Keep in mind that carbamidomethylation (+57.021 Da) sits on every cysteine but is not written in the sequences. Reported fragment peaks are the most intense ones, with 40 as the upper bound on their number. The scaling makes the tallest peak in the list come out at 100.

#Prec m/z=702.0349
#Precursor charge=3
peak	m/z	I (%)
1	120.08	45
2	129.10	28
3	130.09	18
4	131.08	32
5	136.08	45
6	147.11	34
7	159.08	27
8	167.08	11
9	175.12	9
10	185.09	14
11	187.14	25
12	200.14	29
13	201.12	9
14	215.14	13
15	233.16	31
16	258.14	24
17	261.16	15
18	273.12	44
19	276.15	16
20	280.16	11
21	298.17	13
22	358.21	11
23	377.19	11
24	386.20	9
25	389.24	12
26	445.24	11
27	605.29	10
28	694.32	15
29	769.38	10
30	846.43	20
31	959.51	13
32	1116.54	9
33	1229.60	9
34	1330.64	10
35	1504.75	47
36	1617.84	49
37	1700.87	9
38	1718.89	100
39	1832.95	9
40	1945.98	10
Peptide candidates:
1. SANITISNAVGRLSSEDIEK - 90%
Chemical formula: C87H150N26O34 | Precursor error: +1.0 ppm | Intensity explained: 58% | Bonds covered: 8 of 19 | Neutral mass: 2103.083 Da
Assignments:
1718.89  y_16
1617.84  y_15
1504.75  y_14
273.12  b_3
147.11  y_1
131.08  a_2
129.10  y_1-H2O
159.08  b_2
187.14  int(IT-CO)
258.14  y_2-H2O
130.09  y_1-NH3
276.15  y_2
215.14  int(IT)
389.24  y_3
358.21  a_4
201.12  int(IS)
386.20  b_4
1700.87  y_16-H2O

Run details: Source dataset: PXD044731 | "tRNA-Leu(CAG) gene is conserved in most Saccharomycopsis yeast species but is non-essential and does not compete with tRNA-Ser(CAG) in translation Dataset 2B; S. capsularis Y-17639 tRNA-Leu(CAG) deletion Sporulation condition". Derived from Saccharomycopsis capsularis. Peptides were generated by digestion with trypsin. The instrument was Q Exactive. Peaks come from MaxQuant's processed lists, in which most multiply charged fragments are given as 1+.